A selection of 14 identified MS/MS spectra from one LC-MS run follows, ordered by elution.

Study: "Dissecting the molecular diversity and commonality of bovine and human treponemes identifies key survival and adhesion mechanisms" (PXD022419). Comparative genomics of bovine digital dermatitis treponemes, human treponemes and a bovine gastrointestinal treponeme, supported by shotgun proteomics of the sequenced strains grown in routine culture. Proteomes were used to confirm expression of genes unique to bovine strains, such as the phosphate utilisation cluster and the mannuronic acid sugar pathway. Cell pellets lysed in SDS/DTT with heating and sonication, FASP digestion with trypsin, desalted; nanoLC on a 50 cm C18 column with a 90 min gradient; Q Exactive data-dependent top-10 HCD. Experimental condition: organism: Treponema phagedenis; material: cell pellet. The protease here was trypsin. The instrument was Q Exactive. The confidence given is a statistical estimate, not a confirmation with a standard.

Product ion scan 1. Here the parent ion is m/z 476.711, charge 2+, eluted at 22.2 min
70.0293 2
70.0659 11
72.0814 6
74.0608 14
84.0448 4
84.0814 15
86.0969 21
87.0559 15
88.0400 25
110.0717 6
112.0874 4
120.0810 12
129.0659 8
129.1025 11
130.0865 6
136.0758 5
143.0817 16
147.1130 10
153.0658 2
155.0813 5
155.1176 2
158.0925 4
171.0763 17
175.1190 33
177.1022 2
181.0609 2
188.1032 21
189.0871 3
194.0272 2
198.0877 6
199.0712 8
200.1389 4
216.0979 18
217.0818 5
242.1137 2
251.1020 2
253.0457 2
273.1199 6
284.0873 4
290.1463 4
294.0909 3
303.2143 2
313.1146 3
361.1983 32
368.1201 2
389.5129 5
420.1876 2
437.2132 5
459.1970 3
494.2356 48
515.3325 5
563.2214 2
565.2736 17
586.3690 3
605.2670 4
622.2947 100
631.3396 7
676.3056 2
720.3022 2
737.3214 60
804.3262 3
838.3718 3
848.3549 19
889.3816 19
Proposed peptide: NTDGAGFDR
Confidence: very high, 99%
Stretches of unproven order: none
Assigned peaks:
mz,ion
74.0608,T immonium
87.0559,a1+
88.0400,D immonium
112.0874,R-NH3 immonium
120.0810,F immonium
129.0659,int GA
158.0925,y1-NH3+
175.1190,y1+
188.1032,a2+
189.0871,int TD-CO
198.0877,b2-H2O+
199.0712,b2-NH3+
216.0979,b2+
217.0818,int TD
273.1199,y2-NH3+
290.1463,y2+
313.1146,b3-H2O+
420.1876,y3-NH3+
437.2132,y3+
494.2356,y4+
565.2736,y5+
605.2670,y6-NH3+
622.2947,y6+
737.3214,y7+
838.3718,y8+

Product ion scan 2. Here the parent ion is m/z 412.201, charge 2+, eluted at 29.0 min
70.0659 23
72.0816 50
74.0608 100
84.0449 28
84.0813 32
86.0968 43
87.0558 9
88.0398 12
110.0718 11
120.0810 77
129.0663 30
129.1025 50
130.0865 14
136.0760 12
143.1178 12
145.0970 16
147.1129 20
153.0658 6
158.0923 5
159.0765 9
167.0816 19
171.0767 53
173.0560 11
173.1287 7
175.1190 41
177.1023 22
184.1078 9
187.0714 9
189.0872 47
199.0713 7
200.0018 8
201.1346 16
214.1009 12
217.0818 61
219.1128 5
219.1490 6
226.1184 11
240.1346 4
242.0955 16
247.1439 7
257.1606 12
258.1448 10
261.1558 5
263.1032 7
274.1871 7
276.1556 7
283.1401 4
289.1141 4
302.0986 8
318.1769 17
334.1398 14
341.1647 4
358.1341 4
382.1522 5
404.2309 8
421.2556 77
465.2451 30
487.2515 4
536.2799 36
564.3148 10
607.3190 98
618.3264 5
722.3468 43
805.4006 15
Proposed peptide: TDADFVR
Confidence: very high, 99%
Stretches of unproven order: none
Assigned peaks:
mz,ion
72.0816,V immonium
74.0608,a1+
88.0398,D immonium
120.0810,F immonium
158.0923,y1-NH3+
159.0765,int DA-CO
175.1190,y1+
187.0714,int DA
189.0872,a2+
199.0713,b2-H2O+
217.0818,b2+
219.1490,int FV-CO
247.1439,int FV
257.1606,y2-NH3+
263.1032,int DF
274.1871,y2+
302.0986,int DAD
334.1398,int ADF
404.2309,y3-NH3+
421.2556,y3+
536.2799,y4+
607.3190,y5+
722.3468,y6+

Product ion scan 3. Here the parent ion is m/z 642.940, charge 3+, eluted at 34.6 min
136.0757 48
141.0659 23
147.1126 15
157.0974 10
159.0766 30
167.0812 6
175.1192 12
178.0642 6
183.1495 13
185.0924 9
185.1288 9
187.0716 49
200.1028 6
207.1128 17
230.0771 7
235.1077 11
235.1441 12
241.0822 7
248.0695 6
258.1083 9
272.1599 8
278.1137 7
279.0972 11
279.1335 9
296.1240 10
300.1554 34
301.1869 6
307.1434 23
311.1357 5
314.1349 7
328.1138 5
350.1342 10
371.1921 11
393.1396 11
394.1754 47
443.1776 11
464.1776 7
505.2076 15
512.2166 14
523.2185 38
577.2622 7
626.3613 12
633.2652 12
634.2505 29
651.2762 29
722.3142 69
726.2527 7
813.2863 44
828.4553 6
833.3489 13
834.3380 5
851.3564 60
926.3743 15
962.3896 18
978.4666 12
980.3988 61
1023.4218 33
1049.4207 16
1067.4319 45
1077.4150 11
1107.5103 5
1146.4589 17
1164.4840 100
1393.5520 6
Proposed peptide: GEIAYDNPSEEAQESC[+57.0215]K
Confidence: very high, 99%
Stretches of unproven order: G1-E2, D6-N7
Assigned peaks:
mz,ion
136.0757,Y immonium
147.1126,y1+
157.0974,int PS-CO
159.0766,a2+
167.0812,int PS-H2O
185.0924,int PS
185.1288,int IA
187.0716,b2+
200.1028,int AQ
207.1128,int AY-CO
230.0771,int DN
235.1077,int AY
248.0695,int SC[+57.0215]
258.1083,int QE
272.1599,a3+
279.0972,int YD
296.1240,int PSE-H2O
300.1554,b3+
307.1434,y2+
314.1349,int PSE
350.1342,int AYD
371.1921,b4+
393.1396,int YDN
394.1754,y3+
443.1776,int PSEE
464.1776,int AYDN
505.2076,y4-H2O+
523.2185,y4+
633.2652,y5-H2O+
634.2505,y5-NH3+
651.2762,y5+
722.3142,y6+
833.3489,y7-H2O+
851.3564,y7+
962.3896,y8-H2O+
980.3988,y8+
1049.4207,y9-H2O+
1067.4319,y9+
1164.4840,y10+
1393.5520,y12+

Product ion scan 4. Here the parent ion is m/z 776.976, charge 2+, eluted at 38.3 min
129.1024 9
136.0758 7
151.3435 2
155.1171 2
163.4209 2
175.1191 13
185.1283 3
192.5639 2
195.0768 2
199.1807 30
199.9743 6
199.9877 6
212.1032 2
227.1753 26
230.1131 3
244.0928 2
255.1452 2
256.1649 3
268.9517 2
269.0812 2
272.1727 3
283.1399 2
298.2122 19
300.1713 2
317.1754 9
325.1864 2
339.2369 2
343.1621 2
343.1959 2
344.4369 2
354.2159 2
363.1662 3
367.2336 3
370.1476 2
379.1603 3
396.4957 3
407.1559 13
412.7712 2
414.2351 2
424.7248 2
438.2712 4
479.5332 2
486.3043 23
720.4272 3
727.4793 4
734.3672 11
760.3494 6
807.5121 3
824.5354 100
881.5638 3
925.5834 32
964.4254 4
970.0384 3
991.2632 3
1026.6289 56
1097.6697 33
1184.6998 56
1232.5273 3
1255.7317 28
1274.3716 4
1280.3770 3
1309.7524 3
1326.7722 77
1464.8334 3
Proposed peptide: IIAASATTPLKPTIR
Confidence: very high, 99%
Stretches of unproven order: L10-K11, P12-I14
Assigned peaks:
mz,ion
175.1191,y1+
185.1283,int IA
199.1807,a2+
212.1032,int AAS-H2O
227.1753,b2+
230.1131,int AAS
256.1649,int IAA
298.2122,b3+
339.2369,int PLK
343.1959,int IAAS
412.7712,y7++
438.2712,b5-H2O+
486.3043,y4+
720.4272,y14++
727.4793,y6+
807.5121,y7-NH3+
824.5354,y7+
925.5834,y8+
1026.6289,y9+
1097.6697,y10+
1184.6998,y11+
1255.7317,y12+
1309.7524,y13-NH3+
1326.7722,y13+

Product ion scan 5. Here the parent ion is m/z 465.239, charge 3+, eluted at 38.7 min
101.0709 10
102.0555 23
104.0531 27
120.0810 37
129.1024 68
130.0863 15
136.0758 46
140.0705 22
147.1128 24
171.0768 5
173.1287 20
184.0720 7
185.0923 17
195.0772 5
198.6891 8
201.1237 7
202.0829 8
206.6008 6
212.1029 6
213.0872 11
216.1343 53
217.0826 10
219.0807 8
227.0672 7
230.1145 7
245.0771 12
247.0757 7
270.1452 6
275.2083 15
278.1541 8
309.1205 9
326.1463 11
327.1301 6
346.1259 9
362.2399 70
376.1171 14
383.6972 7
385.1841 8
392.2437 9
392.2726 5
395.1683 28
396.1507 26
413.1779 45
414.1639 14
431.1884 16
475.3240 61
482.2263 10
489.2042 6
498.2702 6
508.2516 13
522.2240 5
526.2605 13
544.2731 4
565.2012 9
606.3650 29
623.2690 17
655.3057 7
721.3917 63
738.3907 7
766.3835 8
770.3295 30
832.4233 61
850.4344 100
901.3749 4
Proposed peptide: QTNSIEDMISKK
Confidence: very high, 99%
Stretches of unproven order: Q1-T2, N3-S4
Assigned peaks:
mz,ion
101.0709,a1+
102.0555,E immonium
104.0531,M immonium
129.1024,y1-H2O+
130.0863,y1-NH3+
147.1128,y1+
173.1287,int SI-CO
184.0720,int NS-H2O
201.1237,int SI
202.0829,int NS
212.1029,b2-H2O+
213.0872,b2-NH3+
216.1343,int SK
217.0826,int ED-CO
219.0807,int DM-CO
227.0672,int ED-H2O
230.1145,b2+
245.0771,int ED
247.0757,int DM
275.2083,y2+
326.1463,b3-H2O+
327.1301,b3-NH3+
362.2399,y3+
376.1171,int EDM
413.1779,b4-H2O+
414.1639,b4-NH3+
431.1884,b4+
475.3240,y4+
489.2042,int IEDM
526.2605,b5-H2O+
544.2731,b5+
606.3650,y5+
655.3057,b6-H2O+
721.3917,y6+
770.3295,b7-H2O+
832.4233,y7-H2O+
850.4344,y7+
901.3749,b8-H2O+

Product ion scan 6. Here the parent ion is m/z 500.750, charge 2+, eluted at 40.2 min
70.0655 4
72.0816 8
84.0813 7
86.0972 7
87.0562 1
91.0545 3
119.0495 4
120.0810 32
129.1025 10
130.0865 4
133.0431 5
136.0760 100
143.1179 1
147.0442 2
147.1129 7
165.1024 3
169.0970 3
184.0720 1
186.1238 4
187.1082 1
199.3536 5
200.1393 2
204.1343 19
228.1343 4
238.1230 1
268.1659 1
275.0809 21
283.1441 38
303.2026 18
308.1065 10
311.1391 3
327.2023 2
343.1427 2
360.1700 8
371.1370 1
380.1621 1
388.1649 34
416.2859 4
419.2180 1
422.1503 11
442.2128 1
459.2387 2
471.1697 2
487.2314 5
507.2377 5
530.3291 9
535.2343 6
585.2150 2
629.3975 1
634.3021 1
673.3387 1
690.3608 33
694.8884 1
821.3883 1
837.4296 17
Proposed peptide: YFC[+57.0215]NIVGK
Confidence: very high, 99%
Stretches of unproven order: none
Assigned peaks:
mz,ion
72.0816,V immonium
84.0813,K-NH3 immonium
86.0972,L/I immonium
87.0562,N immonium
120.0810,F immonium
129.1025,y1-H2O+
130.0865,y1-NH3+
133.0431,C(cam) immonium
136.0760,Y immonium
147.1129,y1+
186.1238,y2-H2O+
187.1082,y2-NH3+
200.1393,int NI-CO
204.1343,y2+
228.1343,int NI
275.0809,int C[+57.0215]N
283.1441,a2+
303.2026,y3+
308.1065,int FC[+57.0215]
311.1391,b2+
327.2023,int NIV
388.1649,int C[+57.0215]NI
416.2859,y4+
419.2180,y7++
422.1503,int FC[+57.0215]N
471.1697,b3+
487.2314,int C[+57.0215]NIV
530.3291,y5+
535.2343,int FC[+57.0215]NI
585.2150,b4+
673.3387,y6-NH3+
690.3608,y6+
837.4296,y7+

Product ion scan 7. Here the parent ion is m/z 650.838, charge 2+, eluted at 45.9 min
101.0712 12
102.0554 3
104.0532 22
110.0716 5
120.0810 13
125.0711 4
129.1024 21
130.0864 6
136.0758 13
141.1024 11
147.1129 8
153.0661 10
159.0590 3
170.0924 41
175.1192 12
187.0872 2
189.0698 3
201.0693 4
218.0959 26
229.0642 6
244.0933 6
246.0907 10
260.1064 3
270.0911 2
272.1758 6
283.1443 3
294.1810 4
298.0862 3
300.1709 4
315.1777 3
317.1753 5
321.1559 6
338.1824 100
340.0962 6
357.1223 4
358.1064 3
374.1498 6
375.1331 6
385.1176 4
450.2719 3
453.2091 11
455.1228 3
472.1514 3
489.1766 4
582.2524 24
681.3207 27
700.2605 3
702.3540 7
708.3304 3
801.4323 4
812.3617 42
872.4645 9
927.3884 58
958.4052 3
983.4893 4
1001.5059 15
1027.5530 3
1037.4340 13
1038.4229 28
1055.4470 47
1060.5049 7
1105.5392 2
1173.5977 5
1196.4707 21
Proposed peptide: IWEAVHDGVFK
Confidence: high, 90%
Stretches of unproven order: I1-W2, H6-D7, G8-V9
Assigned peaks:
mz,ion
102.0554,E immonium
110.0716,H immonium
120.0810,F immonium
129.1024,y1-H2O+
130.0864,y1-NH3+
147.1129,y1+
272.1758,a2+
294.1810,y2+
300.1709,b2+
450.2719,y4+
702.3540,y6+
801.4323,y7+
872.4645,y8+
983.4893,y9-H2O+
1001.5059,y9+
Probably co-isolated: NMQDMVEDYR [z=2] - y1+ 175.1192, b2+ 246.0907, y2+ 338.1824, b3+ 374.1498, y3+ 453.2091, b4+ 489.1766, y4+ 582.2524, y5+ 681.3207, y6+ 812.3617, y7+ 927.3884, y8+ 1055.4470

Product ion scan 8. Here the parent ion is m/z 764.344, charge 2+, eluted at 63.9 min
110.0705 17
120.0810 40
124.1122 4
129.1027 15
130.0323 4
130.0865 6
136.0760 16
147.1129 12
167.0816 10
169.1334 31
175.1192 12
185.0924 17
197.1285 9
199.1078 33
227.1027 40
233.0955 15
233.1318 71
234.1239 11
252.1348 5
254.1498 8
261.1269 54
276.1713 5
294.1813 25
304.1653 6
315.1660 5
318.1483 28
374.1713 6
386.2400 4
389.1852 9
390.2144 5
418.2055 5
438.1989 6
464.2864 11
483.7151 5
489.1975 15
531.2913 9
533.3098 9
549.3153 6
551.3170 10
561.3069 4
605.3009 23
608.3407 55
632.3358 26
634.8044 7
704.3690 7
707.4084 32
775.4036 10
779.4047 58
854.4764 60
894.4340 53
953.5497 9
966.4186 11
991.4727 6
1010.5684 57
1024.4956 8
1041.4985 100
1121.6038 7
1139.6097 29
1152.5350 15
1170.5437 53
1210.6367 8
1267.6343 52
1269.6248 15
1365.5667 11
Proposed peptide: EMPEFDFTLNER
Confidence: very high, 99%
Stretches of unproven order: E1-P3
Assigned peaks:
mz,ion
120.0810,F immonium
175.1192,y1+
233.0955,a2+
304.1653,y2+
374.1713,int PEF
418.2055,y3+
489.1975,int PEFD
531.2913,y4+
632.3358,y5+
779.4047,y6+
894.4340,y7+
1041.4985,y8+
1152.5350,y9-H2O+
1170.5437,y9+
Probably co-isolated: M[+15.9949]LGAEGVFVGSGIFK [z=2] - y1+ 147.1129, b2+ 261.1269, y2+ 294.1813, b3+ 318.1483, b4+ 389.1852, y4+ 464.2864, y5+ 551.3170, y6+ 608.3407, y7+ 707.4084, y8+ 854.4764, y9+ 953.5497, y10+ 1010.5684, y11+ 1139.6097

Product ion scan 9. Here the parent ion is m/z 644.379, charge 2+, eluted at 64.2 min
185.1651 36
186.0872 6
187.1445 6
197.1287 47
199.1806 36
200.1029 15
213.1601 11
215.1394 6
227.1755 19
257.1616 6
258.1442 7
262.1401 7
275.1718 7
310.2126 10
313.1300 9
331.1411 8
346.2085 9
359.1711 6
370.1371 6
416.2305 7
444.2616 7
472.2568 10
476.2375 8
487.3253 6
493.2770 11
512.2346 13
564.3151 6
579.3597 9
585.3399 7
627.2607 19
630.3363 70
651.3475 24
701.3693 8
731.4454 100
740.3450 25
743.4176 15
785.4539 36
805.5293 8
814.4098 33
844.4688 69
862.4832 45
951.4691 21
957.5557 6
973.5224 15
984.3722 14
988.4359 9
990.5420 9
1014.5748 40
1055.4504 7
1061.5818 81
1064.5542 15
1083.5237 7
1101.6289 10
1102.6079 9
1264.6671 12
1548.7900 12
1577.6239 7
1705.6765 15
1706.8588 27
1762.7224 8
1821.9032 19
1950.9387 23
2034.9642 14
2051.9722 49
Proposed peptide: LIAQMPFGGIIK
Confidence: high, 90%
Stretches of unproven order: P6-F7, G8-K12
Assigned peaks:
mz,ion
199.1806,a2+
227.1755,b2+
331.1411,int AQM
359.1711,int PFGG
472.2568,int PFGGI
487.3253,y5+
585.3399,int PFGGII
731.4454,y7+
862.4832,y8+
973.5224,y9-NH3+
990.5420,y9+
1061.5818,y10+
Probably co-isolated: VLPVITEDGTFHSILHYSAFAQK [z=4] - b2+ 213.1601, y2+ 275.1718, b3+ 310.2126, y3+ 346.2085, y4+ 493.2770, y5+ 564.3151, y6+ 651.3475, y7+ 814.4098, y8+ 951.4691, y9+ 1064.5542, y11+ 1264.6671, y13+ 1548.7900, y15+ 1706.8588, y16+ 1821.9032, y17+ 1950.9387, y18+ 2051.9722

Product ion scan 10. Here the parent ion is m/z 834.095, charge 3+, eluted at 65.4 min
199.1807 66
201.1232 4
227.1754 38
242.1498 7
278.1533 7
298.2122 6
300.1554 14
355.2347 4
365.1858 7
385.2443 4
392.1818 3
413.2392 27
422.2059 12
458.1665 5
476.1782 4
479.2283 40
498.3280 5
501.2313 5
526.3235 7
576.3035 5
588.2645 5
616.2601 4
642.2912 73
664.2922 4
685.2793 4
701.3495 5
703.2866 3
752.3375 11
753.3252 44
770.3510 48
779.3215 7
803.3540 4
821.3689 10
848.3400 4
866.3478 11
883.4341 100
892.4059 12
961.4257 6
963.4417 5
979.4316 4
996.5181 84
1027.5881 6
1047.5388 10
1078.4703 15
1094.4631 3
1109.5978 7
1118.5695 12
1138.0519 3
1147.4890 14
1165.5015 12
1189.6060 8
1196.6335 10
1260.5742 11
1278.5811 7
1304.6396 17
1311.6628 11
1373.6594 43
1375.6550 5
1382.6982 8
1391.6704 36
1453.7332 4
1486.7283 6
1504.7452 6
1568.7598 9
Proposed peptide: IIADIYDKDAADSIIIQYGGSMK
Confidence: very high, 99%
Stretches of unproven order: Y6-K8, M22-K23
Assigned peaks:
mz,ion
199.1807,a2+
201.1232,int SI
227.1754,b2+
242.1498,int IQ
278.1533,y2+
298.2122,b3+
300.1554,int IAD
355.2347,int IIQ
365.1858,y3+
385.2443,a4+
392.1818,int DIY
413.2392,b4+
422.2059,y4+
479.2283,y5+
498.3280,a5+
526.3235,b5+
642.2912,y6+
752.3375,y7-H2O+
753.3252,y7-NH3+
770.3510,y7+
883.4341,y8+
996.5181,y9+
1047.5388,b9+
1109.5978,y10+
1118.5695,b10+
1189.6060,b11+
1196.6335,y11+
1304.6396,b12+
1311.6628,y12+
1373.6594,b13-H2O+
1382.6982,y13+
1391.6704,b13+
1453.7332,y14+
1504.7452,b14+
1568.7598,y15+

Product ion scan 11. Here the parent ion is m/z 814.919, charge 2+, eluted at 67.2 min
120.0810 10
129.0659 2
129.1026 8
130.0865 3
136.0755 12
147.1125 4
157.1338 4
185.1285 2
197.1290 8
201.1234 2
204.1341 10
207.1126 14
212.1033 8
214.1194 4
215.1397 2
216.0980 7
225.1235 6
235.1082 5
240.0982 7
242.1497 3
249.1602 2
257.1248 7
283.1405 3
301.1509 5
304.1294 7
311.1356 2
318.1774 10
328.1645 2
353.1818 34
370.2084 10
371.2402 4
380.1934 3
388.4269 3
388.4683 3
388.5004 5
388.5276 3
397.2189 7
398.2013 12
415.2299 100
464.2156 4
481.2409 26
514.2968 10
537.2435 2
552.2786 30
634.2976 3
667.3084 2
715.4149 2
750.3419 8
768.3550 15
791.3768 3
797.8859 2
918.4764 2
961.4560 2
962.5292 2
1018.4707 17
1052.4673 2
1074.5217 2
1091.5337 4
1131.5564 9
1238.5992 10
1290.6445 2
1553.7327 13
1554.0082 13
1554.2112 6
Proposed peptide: [-17.0265]-QLQQADTFSLVPNGK
Confidence: very high, 99%
Stretches of unproven order: Q1-L2, F8-L10
Assigned peaks:
mz,ion
120.0810,F immonium
129.1026,y1-H2O+
130.0865,y1-NH3+
147.1125,y1+
197.1290,a2+
201.1234,int SL
204.1341,y2+
207.1126,b2-H2O+
212.1033,int PN
225.1235,b2+
235.1082,int FS
242.1497,int LQ
257.1248,int QQ
301.1509,y3-NH3+
318.1774,y3+
328.1645,int QQA
353.1818,b3+
370.2084,int LQQ
397.2189,y4-H2O+
398.2013,y4-NH3+
415.2299,y4+
464.2156,b4-NH3+
481.2409,b4+
514.2968,y5+
552.2786,b5+
667.3084,b6+
750.3419,b7-H2O+
768.3550,b7+
962.5292,y9+

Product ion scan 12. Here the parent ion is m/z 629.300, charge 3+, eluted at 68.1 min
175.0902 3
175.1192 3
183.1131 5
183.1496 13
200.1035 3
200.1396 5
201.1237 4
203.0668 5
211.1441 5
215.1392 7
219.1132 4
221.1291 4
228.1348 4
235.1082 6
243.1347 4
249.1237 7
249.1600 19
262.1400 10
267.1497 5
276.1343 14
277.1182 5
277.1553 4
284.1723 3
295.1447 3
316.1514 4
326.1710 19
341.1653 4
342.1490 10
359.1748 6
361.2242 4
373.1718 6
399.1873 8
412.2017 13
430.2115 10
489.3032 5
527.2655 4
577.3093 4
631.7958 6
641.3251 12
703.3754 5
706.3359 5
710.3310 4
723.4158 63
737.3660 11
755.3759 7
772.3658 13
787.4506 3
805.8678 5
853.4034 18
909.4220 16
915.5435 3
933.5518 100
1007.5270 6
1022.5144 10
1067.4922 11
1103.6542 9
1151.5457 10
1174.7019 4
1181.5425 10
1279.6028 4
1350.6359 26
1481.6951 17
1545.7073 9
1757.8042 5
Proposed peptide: YIEIWNDVFMQYHK
Confidence: high, 90%
Stretches of unproven order: Y1-I2, E3-W5, D7-V8, M10-Y12, H13-K14
Assigned peaks:
mz,ion
249.1600,a2+
277.1553,b2+
284.1723,y2+
430.2115,y3-NH3+
706.3359,y5+
853.4034,y6+
1067.4922,y8+
1181.5425,y9+
Probably co-isolated: QVMAPLDFEMAQELHMHLEDK [z=4] - b2+ 228.1348, y2+ 262.1400, b3+ 359.1748, b5+ 527.2655, y5+ 641.3251, b7+ 755.3759, y6+ 772.3658, y7+ 909.4220, y8+ 1022.5144, y9+ 1151.5457, y12+ 1481.6951, y14+ 1757.8042

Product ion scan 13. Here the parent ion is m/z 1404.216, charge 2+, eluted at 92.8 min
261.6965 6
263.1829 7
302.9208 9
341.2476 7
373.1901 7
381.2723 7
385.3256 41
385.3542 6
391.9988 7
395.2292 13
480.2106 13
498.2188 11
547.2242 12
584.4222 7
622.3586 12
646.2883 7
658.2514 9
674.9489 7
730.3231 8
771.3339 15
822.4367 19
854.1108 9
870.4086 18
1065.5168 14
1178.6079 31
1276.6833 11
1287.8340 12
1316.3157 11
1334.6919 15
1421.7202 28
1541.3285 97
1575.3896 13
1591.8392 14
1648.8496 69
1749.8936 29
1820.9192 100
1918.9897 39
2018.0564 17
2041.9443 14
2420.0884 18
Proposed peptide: ELGTDC[+57.0215]LVVATGGLSGVLENAENLFTK
Confidence: high, 90%
Stretches of unproven order: E1-V9, G13-L14, G16-V17, E19-N20, A21-E22, N23-L24, F25-K27
Assigned peaks:
mz,ion
373.1901,int C[+57.0215]LV
395.2292,y3+
498.2188,b5-H2O+
622.3586,y5+
658.2514,b6-H2O+
771.3339,b7-H2O+
822.4367,y7+
870.4086,b8-H2O+
1065.5168,y9+
1178.6079,y10+
1334.6919,y12+
1421.7202,y13+
1591.8392,y15+
1648.8496,y16+
1749.8936,y17+
1820.9192,y18+

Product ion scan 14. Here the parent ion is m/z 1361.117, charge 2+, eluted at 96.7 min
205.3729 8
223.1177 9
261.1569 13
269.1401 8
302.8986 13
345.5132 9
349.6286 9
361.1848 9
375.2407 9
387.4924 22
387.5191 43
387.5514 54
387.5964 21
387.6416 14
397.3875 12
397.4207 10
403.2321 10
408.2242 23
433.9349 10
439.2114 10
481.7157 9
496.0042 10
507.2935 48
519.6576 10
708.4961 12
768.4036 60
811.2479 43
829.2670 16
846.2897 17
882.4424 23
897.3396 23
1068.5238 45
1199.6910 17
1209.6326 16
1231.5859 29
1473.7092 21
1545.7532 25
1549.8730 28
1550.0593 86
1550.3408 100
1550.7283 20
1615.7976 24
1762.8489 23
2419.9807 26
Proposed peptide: SDDNDGGNALFAALEYWNGGFVFNK
Confidence: high, 90%
Stretches of unproven order: S1-A9, L14-E15, G19-F21, N24-K25
Assigned peaks:
mz,ion
261.1569,y2+
361.1848,int VFN
403.2321,int ALFA
408.2242,y3+
507.2935,y4+
768.4036,y7+
829.2670,b9-NH3+
846.2897,b9+
882.4424,y8+
1068.5238,y9+
1231.5859,y10+
1473.7092,y12+
1615.7976,y14+
1762.8489,y15+